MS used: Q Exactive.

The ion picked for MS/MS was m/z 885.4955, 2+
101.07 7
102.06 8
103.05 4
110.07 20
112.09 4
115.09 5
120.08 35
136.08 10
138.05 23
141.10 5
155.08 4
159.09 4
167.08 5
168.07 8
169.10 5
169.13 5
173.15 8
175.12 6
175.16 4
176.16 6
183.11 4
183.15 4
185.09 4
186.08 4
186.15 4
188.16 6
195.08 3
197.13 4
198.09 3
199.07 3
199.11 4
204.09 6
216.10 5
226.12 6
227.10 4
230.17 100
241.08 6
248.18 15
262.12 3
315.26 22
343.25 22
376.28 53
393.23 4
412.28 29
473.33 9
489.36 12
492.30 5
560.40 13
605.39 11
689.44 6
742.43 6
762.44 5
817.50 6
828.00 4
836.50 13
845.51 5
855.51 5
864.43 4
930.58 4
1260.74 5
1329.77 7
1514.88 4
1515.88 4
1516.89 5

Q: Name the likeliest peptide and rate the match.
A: [+229.1629]-IS[+79.9663]GTTALQEALK[+229.1629]
Match confidence: 90%

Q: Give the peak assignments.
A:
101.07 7 [immonium Q]
102.06 8 [immonium E]
103.05 4 [?]
110.07 20 [?]
112.09 4 [?]
115.09 5 [?]
120.08 35 [?]
136.08 10 [?]
138.05 23 [?]
141.10 5 [?]
155.08 4 [?]
159.09 4 [?]
167.08 5 [?]
168.07 8 [?]
169.10 5 [?]
169.13 5 [?]
173.15 8 [?]
175.12 6 [?]
175.16 4 [?]
176.16 6 [?]
183.11 4 [?]
183.15 4 [?]
185.09 4 [?]
186.08 4 [?]
186.15 4 [?]
188.16 6 [?]
195.08 3 [?]
197.13 4 [?]
198.09 3 [?]
199.07 3 [?]
199.11 4 [?]
204.09 6 [?]
216.10 5 [?]
226.12 6 [?]
227.10 4 [?]
230.17 100 [cleaved tag]
241.08 6 [?]
248.18 15 [?]
262.12 3 [?]
315.26 22 [a1]
343.25 22 [b1]
376.28 53 [y1]
393.23 4 [?]
412.28 29 [b2-H3PO4]
473.33 9 [?]
489.36 12 [y2]
492.30 5 [?]
560.40 13 [y3]
605.39 11 [?]
689.44 6 [y4]
742.43 6 [b6-H3PO4]
762.44 5 [?]
817.50 6 [y5]
828.00 4 [?]
836.50 13 [p-H3PO4^2+]
845.51 5 [?]
855.51 5 [b7-H3PO4]
864.43 4 [?]
930.58 4 [y6]
1260.74 5 [y10]
1329.77 7 [y11-H3PO4]
1514.88 4 [?]
1515.88 4 [?]
1516.89 5 [?]

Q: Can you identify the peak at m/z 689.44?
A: m/z 689.44 corresponds to y4, i.e. the last 4 residues (EALK), charge 1+.

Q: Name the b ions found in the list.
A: b1.

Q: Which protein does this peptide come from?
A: CAP-Gly domain-containing linker protein 1 (CLIP1, P30622), residues 347 to 358 (shared; other genes: 1).

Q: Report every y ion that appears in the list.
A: y1, y2, y3, y4, y5, y6 and y10.